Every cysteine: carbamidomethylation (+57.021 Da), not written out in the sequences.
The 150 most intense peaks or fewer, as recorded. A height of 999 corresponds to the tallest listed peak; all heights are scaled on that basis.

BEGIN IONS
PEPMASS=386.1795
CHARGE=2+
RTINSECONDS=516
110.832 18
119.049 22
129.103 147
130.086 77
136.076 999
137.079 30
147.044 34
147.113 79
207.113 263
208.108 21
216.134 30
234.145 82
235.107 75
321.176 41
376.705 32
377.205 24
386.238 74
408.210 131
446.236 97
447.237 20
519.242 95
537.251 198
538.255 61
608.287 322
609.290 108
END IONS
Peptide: YAESSSK (secure)
Chemical formula: C32H50N8O14 | Explained intensity: 89% | Bond coverage: 6 of 6 | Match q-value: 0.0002 | Source protein: Ankycorbin (RAI14, Q9P0K7) | Species: Homo sapiens | Order not fixed by the main ion series: none
Fragment ions: 136.076 Imm-Y, 608.287 y6, 207.113 a2, 537.251 y5, 129.103 y1-H2O, 408.210 y4, 609.290 y6+i, 519.242 y5-H2O, 234.145 y2, 147.113 y1, 130.086 y1-NH3, 235.107 b2, 538.255 y5+i, 321.176 y3, 137.079 Imm-Y+i, 216.134 y2-H2O

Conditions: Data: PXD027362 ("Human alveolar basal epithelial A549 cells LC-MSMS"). Derived from Homo sapiens. Sample conditions: strain: A549; material: cell lysate. Digestion: trypsin. Note that the data were acquired on Q Exactive HF with HCD fragmentation.